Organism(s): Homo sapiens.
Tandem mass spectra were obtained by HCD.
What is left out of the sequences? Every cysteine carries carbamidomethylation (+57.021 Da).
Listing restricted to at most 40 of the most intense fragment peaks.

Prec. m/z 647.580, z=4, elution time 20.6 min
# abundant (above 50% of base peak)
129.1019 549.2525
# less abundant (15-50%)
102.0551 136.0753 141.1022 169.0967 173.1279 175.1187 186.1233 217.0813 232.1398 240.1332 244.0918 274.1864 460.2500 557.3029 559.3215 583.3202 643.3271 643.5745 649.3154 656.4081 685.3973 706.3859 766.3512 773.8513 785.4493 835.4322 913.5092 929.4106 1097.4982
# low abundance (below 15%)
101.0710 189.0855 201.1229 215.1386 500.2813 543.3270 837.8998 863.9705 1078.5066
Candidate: RVLSSIEQKSNEEGSEEKGPEVR, strong, 90%
Monoisotopic mass: 2586.2885 Da | Taxon: Homo sapiens | Measured neutral mass: 2586.291 Da | Order taken from the database: R1-S5, S10-E17, P20-E21
Matched peaks: imm Q at 101.07, imm E at 102.06, y1 at 175.12, y2 at 274.19, y4 at 500.28, b5 at 543.33, y5 at 557.30, prec-17^4 at 643.33, prec-17^4+i at 643.57, b6 at 656.41, y6 at 685.40, y14^2 at 773.85, b7 at 785.45, y15^2 at 837.90, b8 at 913.51